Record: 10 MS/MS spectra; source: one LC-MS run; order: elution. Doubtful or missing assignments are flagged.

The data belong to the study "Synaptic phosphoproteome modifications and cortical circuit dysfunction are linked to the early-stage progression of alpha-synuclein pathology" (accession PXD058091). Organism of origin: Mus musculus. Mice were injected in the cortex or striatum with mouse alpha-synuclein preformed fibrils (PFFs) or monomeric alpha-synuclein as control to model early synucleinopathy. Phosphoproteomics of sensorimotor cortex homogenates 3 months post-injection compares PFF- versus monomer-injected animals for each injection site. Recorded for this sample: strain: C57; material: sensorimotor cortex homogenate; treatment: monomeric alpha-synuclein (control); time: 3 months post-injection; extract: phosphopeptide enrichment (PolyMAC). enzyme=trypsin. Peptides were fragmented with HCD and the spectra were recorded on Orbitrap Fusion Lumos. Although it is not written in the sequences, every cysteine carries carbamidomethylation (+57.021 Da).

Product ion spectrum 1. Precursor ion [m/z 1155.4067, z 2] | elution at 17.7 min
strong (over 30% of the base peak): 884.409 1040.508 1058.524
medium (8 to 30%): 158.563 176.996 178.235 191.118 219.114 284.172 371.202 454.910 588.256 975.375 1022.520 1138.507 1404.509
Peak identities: 284.172: y2, 371.202: y3, 588.256: y5, 975.375: y8, 219.114: b2, 191.118: a2
Suggested sequence: AFGESSTES[+79.9663]DEDEEEGCSHK
ID confidence: very weak
Could also be: AFGESS[+79.9663]TESDEDEEEGCSHK - very weak; AFGES[+79.9663]STESDEDEEEGCSHK - very weak; AFGESST[+79.9663]ESDEDEEEGCSHK - very weak
Protein: E3 ubiquitin-protein ligase PPP1R11 (Ppp1r11, Q8K1L5)
Residues: 74-93
Protein's organism: Mus musculus

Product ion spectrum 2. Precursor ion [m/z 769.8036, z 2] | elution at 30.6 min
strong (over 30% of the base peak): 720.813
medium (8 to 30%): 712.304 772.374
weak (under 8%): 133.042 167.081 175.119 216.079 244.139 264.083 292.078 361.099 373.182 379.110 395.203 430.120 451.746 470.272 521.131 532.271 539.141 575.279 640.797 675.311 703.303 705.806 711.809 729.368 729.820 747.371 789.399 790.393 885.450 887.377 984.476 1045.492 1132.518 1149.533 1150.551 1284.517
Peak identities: 175.119: y1, 887.377: y6, 292.078: b2, 379.110: b3, 539.141: b4, 244.139: y2-H3PO4, 373.182: y3-H3PO4, 789.399: y6-H3PO4, 395.203: y6-H3PO4++, 451.746: y7-H3PO4++, 575.279: y9-H3PO4++, 640.797: y10-H3PO4++, 361.099: b3-H2O, 521.131: b4-H2O, 133.042: a1, 264.083: a2, 720.813: precursor-H3PO4++
Suggested sequence: CMSCLPYRES[+79.9663]R
ID confidence: very strong
Could also be: none
Explained intensity: 66%
Protein: Receptor-type tyrosine-protein phosphatase zeta (Ptprz1, B9EKR1)
Residues: 1448-1458
Protein's organism: Mus musculus

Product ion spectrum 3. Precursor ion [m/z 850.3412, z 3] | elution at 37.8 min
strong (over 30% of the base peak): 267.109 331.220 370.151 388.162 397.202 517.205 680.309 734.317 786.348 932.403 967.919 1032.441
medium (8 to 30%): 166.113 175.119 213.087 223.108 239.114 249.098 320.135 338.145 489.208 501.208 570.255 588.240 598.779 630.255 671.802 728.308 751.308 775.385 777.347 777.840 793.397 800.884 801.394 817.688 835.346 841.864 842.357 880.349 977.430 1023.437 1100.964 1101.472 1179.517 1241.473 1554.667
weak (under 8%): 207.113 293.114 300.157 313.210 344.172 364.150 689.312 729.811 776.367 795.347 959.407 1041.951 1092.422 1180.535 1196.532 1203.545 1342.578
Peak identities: 175.119: y1, 331.220: y2, 166.113: y2++, 793.397: y6, 397.202: y6++, 835.346: y14++, 388.162: b3, 517.205: b4, 588.240: b5, 751.308: b6, 880.349: b7, 489.208: b8++, 1092.422: b9, 313.210: y2-H2O, 775.385: y6-H2O, 776.367: y6-NH3, 1196.532: y11-H3PO4, 598.779: y11-H3PO4++, 680.309: y12-H3PO4++, 786.348: y14-H3PO4++, 932.403: y16-H3PO4++, 967.919: y17-H3PO4++, 1032.441: y18-H3PO4++, 1100.964: y19-H3PO4++, 370.151: b3-H2O, 223.108: a2, 817.688: precursor-H3PO4+++, 213.087: internal-PD, 239.114: internal-HE-CO, 249.098: internal-HE-H2O, 267.109: internal-HE, 293.114: internal-YE, 320.135: internal-HEA-H2O, 338.145: internal-HEA, 364.150: internal-EAY, 501.208: internal-YHEA, 1101.472: y19-H3PO4++ 13C
Suggested sequence: SYHEAYEPDYGGGYS[+79.9663]PSYDRR
ID confidence: very strong
Could also be: none
Explained intensity: 77%
Protein: Tight junction protein 2 (Tjp2, Q9Z0U1)
Residues: 225-245
Protein's organism: Mus musculus

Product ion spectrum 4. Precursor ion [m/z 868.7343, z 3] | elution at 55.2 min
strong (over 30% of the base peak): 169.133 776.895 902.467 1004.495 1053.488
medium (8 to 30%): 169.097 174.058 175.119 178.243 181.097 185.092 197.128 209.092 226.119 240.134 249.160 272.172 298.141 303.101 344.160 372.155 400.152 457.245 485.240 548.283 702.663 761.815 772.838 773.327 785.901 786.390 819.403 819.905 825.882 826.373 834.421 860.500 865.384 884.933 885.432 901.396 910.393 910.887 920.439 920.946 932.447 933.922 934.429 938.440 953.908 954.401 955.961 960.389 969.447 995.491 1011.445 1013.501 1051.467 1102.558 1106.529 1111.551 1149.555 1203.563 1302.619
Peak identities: 175.119: y1, 548.283: y5, 902.467: y9, 825.882: y16++, 933.922: y18++, 969.447: y19++, 1053.488: y21++, 174.058: b1, 303.101: b2, 400.152: b3, 1011.445: b10, 885.432: y9-NH3, 776.895: y16-H3PO4++, 884.933: y18-H3PO4++, 955.961: y20-H3PO4++, 1004.495: y21-H3PO4++, 1102.558: y23-H3PO4++, 372.155: a3, 169.097: internal-PA, 169.133: internal-PV-CO, 185.092: internal-PS, 197.128: internal-PV, 240.134: internal-PAA, 934.429: y18++ 13C
Suggested sequence: [+42.0106]-MEPVPAATDGGERPAT[+79.9663]PSGLSASQR
ID confidence: very strong
Could also be: none
Explained intensity: 52%
Protein: Guided entry of tail-anchored proteins factor CAMLG (Camlg, P49070)
Residues: 1-25
Protein's organism: Mus musculus

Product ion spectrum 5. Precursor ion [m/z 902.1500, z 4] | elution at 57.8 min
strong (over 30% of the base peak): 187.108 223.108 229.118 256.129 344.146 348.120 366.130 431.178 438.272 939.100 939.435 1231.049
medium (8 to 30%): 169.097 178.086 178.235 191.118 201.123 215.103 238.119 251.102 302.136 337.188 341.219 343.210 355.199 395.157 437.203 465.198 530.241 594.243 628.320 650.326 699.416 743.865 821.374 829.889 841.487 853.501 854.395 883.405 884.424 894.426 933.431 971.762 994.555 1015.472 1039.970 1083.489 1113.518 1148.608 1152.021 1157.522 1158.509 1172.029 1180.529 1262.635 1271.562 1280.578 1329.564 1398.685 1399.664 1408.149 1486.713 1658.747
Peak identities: 1329.564: y24++, 971.762: y27+++, 251.102: b2, 366.130: b3, 465.198: b4, 594.243: b5, 628.320: y5-H3PO4, 994.555: y8-H3PO4, 1486.713: y13-H3PO4, 743.865: y13-H3PO4++, 829.889: y15-H3PO4++, 1039.970: y19-H3PO4++, 1083.489: y20-H3PO4++, 1152.021: y21-H3PO4++, 1180.529: y22-H3PO4++, 1231.049: y23-H3PO4++, 1280.578: y24-H3PO4++, 1408.149: y27-H3PO4++, 348.120: b3-H2O, 223.108: a2, 437.203: a4, 238.119: internal-PAS-H2O, 256.129: internal-PAS, 302.136: internal-SDV, 344.146: internal-DVE, 355.199: internal-VPAS, 431.178: internal-SDVE
Suggested sequence: YSDVEVPASVTGHSFASDGDSGTCSPLRHS[+79.9663]FQK
ID confidence: moderate
Could also be: YSDVEVPASVTGHSFASDGDSGTCS[+79.9663]PLRHSFQK - very weak
Protein: Alpha-adducin (Add1, Q9QYC0)
Residues: 407-439
Protein's organism: Mus musculus

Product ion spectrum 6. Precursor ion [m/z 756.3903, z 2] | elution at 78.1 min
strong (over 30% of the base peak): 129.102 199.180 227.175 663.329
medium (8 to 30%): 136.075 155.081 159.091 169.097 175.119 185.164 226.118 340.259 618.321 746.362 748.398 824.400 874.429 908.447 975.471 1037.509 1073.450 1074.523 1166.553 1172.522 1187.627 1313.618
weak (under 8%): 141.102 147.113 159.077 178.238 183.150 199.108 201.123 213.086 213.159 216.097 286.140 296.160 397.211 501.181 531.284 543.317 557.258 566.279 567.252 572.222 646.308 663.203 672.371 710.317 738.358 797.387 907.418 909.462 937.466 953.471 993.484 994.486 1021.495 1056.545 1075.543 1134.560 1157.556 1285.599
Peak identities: 175.119: y1, 566.279: y4, 663.329: y5, 1073.450: y8, 1172.522: y9, 1285.599: y10, 227.175: b2, 340.259: b3, 646.308: y5-NH3, 746.362: y6-H3PO4, 874.429: y7-H3PO4, 975.471: y8-H3PO4, 1187.627: y10-H3PO4, 199.180: a2, 185.164: internal-IV-CO, 201.123: internal-VT, 213.159: internal-IV, 136.075: imm. Y
Suggested sequence: ILIVTQT[+79.9663]PPYMR
ID confidence: very strong
Could also be: none
Explained intensity: 50%
Protein: La-related protein 1 (Larp1, Q6ZQ58)
Residues: 620-631
Protein's organism: Mus musculus

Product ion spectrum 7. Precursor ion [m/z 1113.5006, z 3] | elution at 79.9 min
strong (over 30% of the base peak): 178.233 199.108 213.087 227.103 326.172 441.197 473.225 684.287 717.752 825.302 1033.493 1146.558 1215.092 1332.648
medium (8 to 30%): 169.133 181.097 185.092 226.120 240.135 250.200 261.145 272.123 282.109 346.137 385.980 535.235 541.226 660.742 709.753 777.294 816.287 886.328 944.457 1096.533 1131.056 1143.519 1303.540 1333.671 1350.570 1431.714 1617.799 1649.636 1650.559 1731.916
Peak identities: 1033.493: y9, 1146.558: y10, 1332.648: y11, 1431.714: y12, 1617.799: y13, 227.103: b2, 199.108: a2, 535.235: internal-PHNW
Suggested sequence: EPPDSATDPAS[+79.9663]PQPHNWVWLGTNQEELSR
ID confidence: weak
Could also be: EPPDS[+79.9663]ATDPASPQPHNWVWLGTNQEELSR - very weak; EPPDSAT[+79.9663]DPASPQPHNWVWLGTNQEELSR - very weak

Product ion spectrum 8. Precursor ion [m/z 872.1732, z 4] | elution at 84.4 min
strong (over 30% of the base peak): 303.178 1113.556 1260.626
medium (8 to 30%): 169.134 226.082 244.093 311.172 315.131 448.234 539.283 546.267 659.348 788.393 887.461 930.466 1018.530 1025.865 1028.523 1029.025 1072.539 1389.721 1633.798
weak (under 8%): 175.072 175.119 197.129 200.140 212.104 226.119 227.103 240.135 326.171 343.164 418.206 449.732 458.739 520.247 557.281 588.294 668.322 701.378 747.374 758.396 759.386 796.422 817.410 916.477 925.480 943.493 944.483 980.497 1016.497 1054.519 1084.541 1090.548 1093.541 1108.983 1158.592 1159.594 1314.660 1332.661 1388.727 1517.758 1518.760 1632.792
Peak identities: 175.119: y1, 303.178: y2, 418.206: y3, 546.267: y4, 659.348: y5, 788.393: y6, 887.461: y7, 1016.497: y8, 1113.556: y9, 557.281: y9++, 1260.626: y10, 1388.727: y11, 1517.758: y12, 759.386: y12++, 1632.792: y13, 930.466: y15++, 1028.523: y17++, 175.072: b2, 1084.541: y18-NH3++, 244.093: b3-H3PO4, 315.131: b4-H3PO4, 1332.661: b13-H3PO4, 169.134: internal-PV-CO, 197.129: internal-PV, 212.104: internal-PN, 227.103: internal-EP, 311.172: internal-PNV, 326.171: internal-EPV, 343.164: internal-NID, 448.234: internal-PNVH, 539.283: internal-PVNID, 668.322: internal-PVNIDE, 1029.025: y17++ 13C, 1389.721: y11 13C, 1518.760: y12 13C, 1633.798: y13 13C
Suggested sequence: SSS[+79.9663]APNVHINTIEPVNIDEKFPEVELQDQR
ID confidence: weak
Could also be: SSSAPNVHINT[+79.9663]IEPVNIDEKFPEVELQDQR - weak; S[+79.9663]SSAPNVHINTIEPVNIDEKFPEVELQDQR - very weak
Protein: Isoform 1 of Serine/threonine-protein kinase B-raf (Braf, P28028-1)
Residues: 346-375
Protein's organism: Mus musculus

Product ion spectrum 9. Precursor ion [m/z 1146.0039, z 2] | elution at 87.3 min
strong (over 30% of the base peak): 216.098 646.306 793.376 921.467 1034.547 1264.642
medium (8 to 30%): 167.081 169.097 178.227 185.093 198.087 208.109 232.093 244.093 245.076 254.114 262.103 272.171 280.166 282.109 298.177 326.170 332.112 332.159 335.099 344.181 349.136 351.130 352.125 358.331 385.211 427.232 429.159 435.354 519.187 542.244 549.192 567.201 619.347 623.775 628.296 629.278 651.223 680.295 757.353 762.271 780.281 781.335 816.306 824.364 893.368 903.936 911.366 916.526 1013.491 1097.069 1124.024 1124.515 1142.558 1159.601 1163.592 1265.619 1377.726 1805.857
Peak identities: 262.103: y2, 349.136: y3, 646.306: y6, 793.376: y7, 921.467: y8, 1034.547: y9, 1163.592: y10, 1264.642: y11, 1377.726: y12, 232.093: b3, 244.093: y2-H2O, 245.076: y2-NH3, 332.112: y3-NH3, 628.296: y6-H2O, 629.278: y6-NH3, 816.306: b9-H3PO4, 167.081: internal-PS-H2O, 185.093: internal-PS, 198.087: internal-SQ-H2O, 216.098: internal-SQ, 280.166: internal-PSI-H2O, 298.177: internal-PSI, 326.170: internal-EIT-H2O, 332.159: internal-FPS, 344.181: internal-EIT, 385.211: internal-PSIS, 429.159: internal-PDSE, 542.244: internal-PDSEI
Suggested sequence: SGSSS[+79.9663]PDSEITELKFPSISQD
ID confidence: moderate
Could also be: SGSS[+79.9663]SPDSEITELKFPSISQD - very weak; SGSSSPDS[+79.9663]EITELKFPSISQD - very weak
Protein: CTP synthase 1 (Ctps1, P70698)
Residues: 571-591
Protein's organism: Mus musculus

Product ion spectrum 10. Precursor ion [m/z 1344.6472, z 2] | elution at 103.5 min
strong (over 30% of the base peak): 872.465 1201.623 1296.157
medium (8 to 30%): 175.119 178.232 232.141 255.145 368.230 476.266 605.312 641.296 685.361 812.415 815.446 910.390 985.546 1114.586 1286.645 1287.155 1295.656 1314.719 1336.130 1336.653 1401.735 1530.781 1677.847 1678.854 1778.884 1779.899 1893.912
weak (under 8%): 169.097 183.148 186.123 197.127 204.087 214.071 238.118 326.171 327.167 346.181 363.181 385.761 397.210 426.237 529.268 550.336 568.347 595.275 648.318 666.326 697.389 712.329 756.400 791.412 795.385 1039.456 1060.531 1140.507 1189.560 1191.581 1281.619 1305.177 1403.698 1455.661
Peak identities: 175.119: y1, 232.141: y2, 363.181: y3, 476.266: y4, 605.312: y5, 815.446: y7, 872.465: y8, 985.546: y9, 1114.586: y10, 1201.623: y11, 1314.719: y12, 1401.735: y13, 1530.781: y14, 1677.847: y15, 1778.884: y16, 1893.912: y17, 186.123: b2, 666.326: b6, 910.390: b8, 169.097: b2-NH3, 255.145: b3-H3PO4, 368.230: b4-H3PO4, 568.347: b6-H3PO4, 648.318: b6-H2O, 697.389: b7-H3PO4, 812.415: b8-H3PO4, 1060.531: b10-H3PO4, 1140.507: b10-H2O, 1189.560: b11-H3PO4, 1295.656: precursor-H3PO4++, 1336.130: precursor-NH3++, 397.210: internal-ELGP, 1678.854: y15 13C, 1779.899: y16 13C
Suggested sequence: KGS[+79.9663]LSIEDTFESISELGPLELMGR
ID confidence: moderate
Could also be: KGSLS[+79.9663]IEDTFESISELGPLELMGR - very weak
Protein: Synaptotagmin-12 (Syt12, Q920N7)
Residues: 95-118
Protein's organism: Mus musculus